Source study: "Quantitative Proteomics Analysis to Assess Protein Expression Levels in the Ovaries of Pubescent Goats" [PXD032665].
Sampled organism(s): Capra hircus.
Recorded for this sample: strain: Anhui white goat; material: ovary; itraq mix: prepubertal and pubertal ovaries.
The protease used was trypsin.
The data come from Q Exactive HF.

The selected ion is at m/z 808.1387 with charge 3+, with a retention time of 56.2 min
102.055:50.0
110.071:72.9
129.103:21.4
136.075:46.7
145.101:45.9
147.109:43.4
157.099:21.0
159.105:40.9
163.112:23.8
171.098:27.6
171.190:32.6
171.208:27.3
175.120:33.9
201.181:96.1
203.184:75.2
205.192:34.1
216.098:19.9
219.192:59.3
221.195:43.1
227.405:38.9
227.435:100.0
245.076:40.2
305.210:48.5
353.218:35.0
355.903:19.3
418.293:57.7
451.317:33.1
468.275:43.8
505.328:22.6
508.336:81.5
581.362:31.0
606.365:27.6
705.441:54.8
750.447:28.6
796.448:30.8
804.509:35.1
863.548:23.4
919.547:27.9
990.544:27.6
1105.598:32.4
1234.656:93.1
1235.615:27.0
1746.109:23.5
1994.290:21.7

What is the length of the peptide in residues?
Residue count: 17.

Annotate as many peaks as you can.
y1 +K(+304.21) 451.317, y2 +G 508.336, y4 +NQ 750.447, b1 +(+304.21)-L 418.293, b2 +S 505.328, b3 +T 606.365, b4 +V 705.441, b5 +V 804.509, b6 +D 919.547, b8 +AD 1105.598, b9 +E 1234.656, Imm-E 102.055, cleaved tag 305.210

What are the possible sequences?
(+304.21)-LSTVVDADEIIVLNQGK(+304.21), very high

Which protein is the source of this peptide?
Iron-sulfur clusters transporter ABCB7, mitochondrial (ABCB7, A0A452DSE7), residues 660 to 676.